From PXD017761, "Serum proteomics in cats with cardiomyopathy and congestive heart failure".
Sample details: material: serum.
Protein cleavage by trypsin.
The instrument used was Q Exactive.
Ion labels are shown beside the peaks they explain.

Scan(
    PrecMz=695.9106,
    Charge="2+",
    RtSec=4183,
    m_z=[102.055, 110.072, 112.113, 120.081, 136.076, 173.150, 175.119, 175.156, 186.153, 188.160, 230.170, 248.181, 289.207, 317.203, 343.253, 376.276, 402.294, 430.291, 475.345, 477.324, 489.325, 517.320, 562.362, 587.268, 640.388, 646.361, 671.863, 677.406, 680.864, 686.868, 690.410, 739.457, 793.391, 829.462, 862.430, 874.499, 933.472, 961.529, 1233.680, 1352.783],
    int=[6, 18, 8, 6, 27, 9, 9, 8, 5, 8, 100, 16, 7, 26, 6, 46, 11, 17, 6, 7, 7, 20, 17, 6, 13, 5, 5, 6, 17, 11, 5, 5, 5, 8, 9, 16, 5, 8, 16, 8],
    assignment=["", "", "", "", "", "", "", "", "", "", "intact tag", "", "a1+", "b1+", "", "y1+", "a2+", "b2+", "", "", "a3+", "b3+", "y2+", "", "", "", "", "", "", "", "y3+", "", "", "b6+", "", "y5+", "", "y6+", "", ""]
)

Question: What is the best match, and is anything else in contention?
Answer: [TMT6plex]-SLSPSQWK[TMT6plex]
Match confidence: confident, 99%
Not ruled out: n/a

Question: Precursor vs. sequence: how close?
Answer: By calculation the m/z is 695.9084, which means an error of +3.2 ppm.

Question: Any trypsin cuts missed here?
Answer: No, none.

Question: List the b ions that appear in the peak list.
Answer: b1, b2, b3 and b6.